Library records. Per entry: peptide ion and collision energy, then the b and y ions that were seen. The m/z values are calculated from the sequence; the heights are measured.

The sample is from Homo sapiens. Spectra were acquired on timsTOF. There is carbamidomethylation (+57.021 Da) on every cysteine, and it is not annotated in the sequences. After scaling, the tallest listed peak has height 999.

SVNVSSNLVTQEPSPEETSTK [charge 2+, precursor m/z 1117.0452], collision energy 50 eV
335.193 = 999 <y3>
436.240 = 690 <y4>
688.326 = 781 <b7>
801.410 = 500 <b8>
975.463 = 481 <y9>
1129.585 = 427 <b11>

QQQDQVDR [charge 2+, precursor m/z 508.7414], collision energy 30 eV
257.124 = 231 <b2>
290.146 = 694 <y2>
385.183 = 175 <b3>
389.214 = 733 <y3>
500.210 = 203 <b4>
517.273 = 999 <y4>
632.300 = 975 <y5>
760.358 = 599 <y6>
888.417 = 168 <y7>

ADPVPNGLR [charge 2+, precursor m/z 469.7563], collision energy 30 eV
284.124 = 462 <b3>
288.203 = 808 <y2>
459.267 = 765 <y4>
480.245 = 296 <b5>
655.389 = 999 <y6>
764.394 = 462 <b8>
867.468 = 302 <y8>

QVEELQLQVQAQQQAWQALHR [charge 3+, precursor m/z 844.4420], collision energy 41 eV
312.178 = 999 <y2>
425.262 = 492 <y3>
486.219 = 65 <b4>
496.299 = 268 <y4>
599.304 = 485 <b5>
624.358 = 290 <y5>
633.329 = 514 <y10++>
727.362 = 478 <b6>
732.876 = 796 <y12++>
782.411 = 405 <y13++>
810.437 = 369 <y6>
840.446 = 87 <b7>
846.440 = 594 <y14++>
881.474 = 478 <y7>
902.982 = 572 <y15++>
967.011 = 622 <y16++>
968.505 = 485 <b8>
1009.533 = 290 <y8>
1023.553 = 311 <y17++>
1137.591 = 391 <y9>
1152.596 = 181 <y19++>
1195.632 = 239 <b10>
1202.130 = 384 <y20++>
1266.669 = 391 <b11>
1336.687 = 348 <y11>

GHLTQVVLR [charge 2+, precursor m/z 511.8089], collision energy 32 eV
288.203 = 458 <y2>
308.172 = 297 <b3>
387.271 = 353 <y3>
537.278 = 188 <b5>
614.398 = 323 <y5>
636.346 = 179 <b6>
715.446 = 698 <y6>
735.415 = 336 <b7>
828.530 = 999 <y7>

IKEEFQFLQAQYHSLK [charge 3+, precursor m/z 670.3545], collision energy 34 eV
260.197 = 340 <y2>
347.229 = 340 <y3>
371.229 = 515 <b3>
388.203 = 623 <b6++>
388.208 = 469 <y6++>
423.727 = 402 <y7++>
484.288 = 829 <y4>
487.756 = 381 <y8++>
500.271 = 314 <b4>
518.279 = 330 <b8++>
544.298 = 458 <y9++>
582.308 = 201 <b9++>
617.827 = 566 <b10++>
617.833 = 340 <y10++>
647.340 = 999 <b5>
647.351 = 850 <y5>
681.856 = 309 <b11++>
681.862 = 345 <y11++>
755.396 = 355 <y12++>
763.388 = 530 <b12++>
775.398 = 489 <b6>
775.410 = 741 <y6>
819.917 = 510 <y13++>
831.917 = 376 <b13++>
846.447 = 366 <y7>
875.433 = 463 <b14++>
884.439 = 839 <y14++>
922.467 = 896 <b7>
948.486 = 314 <y15++>
974.505 = 494 <y8>
1035.551 = 381 <b8>
1087.589 = 139 <y9>
1163.609 = 288 <b9>
1234.647 = 190 <b10>
1234.658 = 299 <y10>
1509.785 = 118 <y12>

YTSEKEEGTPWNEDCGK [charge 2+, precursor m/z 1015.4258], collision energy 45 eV
364.165 = 999 <y3>
722.277 = 818 <y6>
867.373 = 581 <b7>
908.357 = 173 <y7>
1005.409 = 409 <y8>
1025.442 = 618 <b9>
1421.564 = 109 <y12>

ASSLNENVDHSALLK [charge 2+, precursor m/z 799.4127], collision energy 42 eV
260.197 = 999 <y2>
444.318 = 532 <y4>
473.235 = 343 <b5>
531.350 = 583 <y5>
602.278 = 605 <b6>
668.409 = 197 <y6>
783.436 = 467 <y7>
815.389 = 197 <b8>
882.504 = 153 <y8>
996.547 = 416 <y9>
1125.590 = 408 <y10>
1225.544 = 168 <b12>
1239.633 = 474 <y11>
1439.749 = 401 <y13>

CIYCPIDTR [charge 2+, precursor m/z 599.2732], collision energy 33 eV
274.122 = 873 <b2>
276.167 = 95 <y2>
437.185 = 999 <b3>
504.278 = 694 <y4>
601.330 = 484 <y5>
761.361 = 252 <y6>
807.353 = 999 <b6>
924.424 = 810 <y7>
1023.427 = 410 <b8>

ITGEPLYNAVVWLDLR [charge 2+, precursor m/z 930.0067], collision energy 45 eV
401.203 = 330 <b4>
403.230 = 435 <y3>
516.314 = 395 <y4>
611.340 = 572 <b6>
702.393 = 282 <y5>
801.462 = 669 <y6>
888.446 = 145 <b8>
900.530 = 532 <y7>
971.567 = 427 <y8>
1058.552 = 145 <b10>
1085.610 = 467 <y9>
1157.620 = 999 <b11>
1458.810 = 193 <y12>
1644.874 = 387 <y14>

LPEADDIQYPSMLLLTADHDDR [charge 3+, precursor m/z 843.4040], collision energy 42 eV
290.146 = 244 <y2>
340.187 = 396 <b3>
364.652 = 87 <y6++>
405.173 = 106 <y3>
411.224 = 516 <b4>
415.175 = 681 <y7++>
471.717 = 497 <y8++>
526.251 = 152 <b5>
528.259 = 705 <y9++>
542.232 = 451 <y4>
641.278 = 359 <b6>
650.322 = 419 <y11++>
657.259 = 364 <y5>
728.296 = 999 <y6>
742.364 = 700 <y13++>
754.362 = 336 <b7>
823.896 = 318 <y14++>
829.344 = 811 <y7>
882.420 = 875 <b8>
887.925 = 313 <y15++>
942.428 = 663 <y8>
1045.484 = 313 <b9>
1055.512 = 502 <y9>
1059.494 = 276 <y18++>
1095.013 = 479 <y19++>
1120.033 = 216 <b20++>
1159.534 = 170 <y20++>
1168.596 = 207 <y10>
1229.568 = 193 <b11>
1299.636 = 41 <y11>
1360.609 = 401 <b12>
1473.693 = 46 <b13>
1483.721 = 180 <y13>